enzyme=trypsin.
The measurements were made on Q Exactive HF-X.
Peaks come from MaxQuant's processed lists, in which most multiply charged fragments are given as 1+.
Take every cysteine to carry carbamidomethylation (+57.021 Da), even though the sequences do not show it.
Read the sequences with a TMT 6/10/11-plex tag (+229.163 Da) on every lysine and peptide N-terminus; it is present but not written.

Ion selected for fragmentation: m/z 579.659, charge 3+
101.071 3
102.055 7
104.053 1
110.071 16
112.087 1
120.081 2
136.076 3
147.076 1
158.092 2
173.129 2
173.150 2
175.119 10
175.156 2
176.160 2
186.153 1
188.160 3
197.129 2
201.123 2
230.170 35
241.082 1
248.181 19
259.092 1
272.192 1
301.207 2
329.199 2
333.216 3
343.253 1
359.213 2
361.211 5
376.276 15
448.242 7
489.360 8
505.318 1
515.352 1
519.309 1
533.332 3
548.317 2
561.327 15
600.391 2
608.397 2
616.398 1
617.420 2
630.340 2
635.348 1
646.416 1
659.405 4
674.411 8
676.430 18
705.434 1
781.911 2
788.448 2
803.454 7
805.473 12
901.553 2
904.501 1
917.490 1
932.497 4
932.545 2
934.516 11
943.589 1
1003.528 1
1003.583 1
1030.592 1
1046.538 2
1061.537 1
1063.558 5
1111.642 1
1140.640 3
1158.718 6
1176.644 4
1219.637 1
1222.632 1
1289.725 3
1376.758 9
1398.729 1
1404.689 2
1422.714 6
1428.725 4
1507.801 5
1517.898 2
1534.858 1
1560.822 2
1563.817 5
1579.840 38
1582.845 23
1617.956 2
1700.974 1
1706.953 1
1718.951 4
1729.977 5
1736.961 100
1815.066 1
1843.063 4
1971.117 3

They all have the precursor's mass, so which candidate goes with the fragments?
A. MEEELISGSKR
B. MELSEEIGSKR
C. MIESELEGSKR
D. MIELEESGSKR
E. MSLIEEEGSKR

Answer: E (MSLIEEEGSKR).

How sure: very strong, 99%
Fragment ions: y1 175.119, y4 676.430, y5 805.473, y6 934.516, y7 1063.558, y8 1176.644, y9 1289.725, y10 1376.758, b1 361.211, b2 448.242, b3 561.327, b4 674.411, b5 803.454, b6 932.497, b7 1061.537, y1-NH3 158.092, y2-NH3 515.352, y4-NH3 659.405, y5-NH3 788.448, y6-NH3 917.490, y7-NH3 1046.538, a1 333.216, a3 533.332, a4 646.416, a6 904.501, precursor 1736.961, imm. E 102.055, imm. M 104.053, imm. R-NH3 112.087, cleaved tag 230.170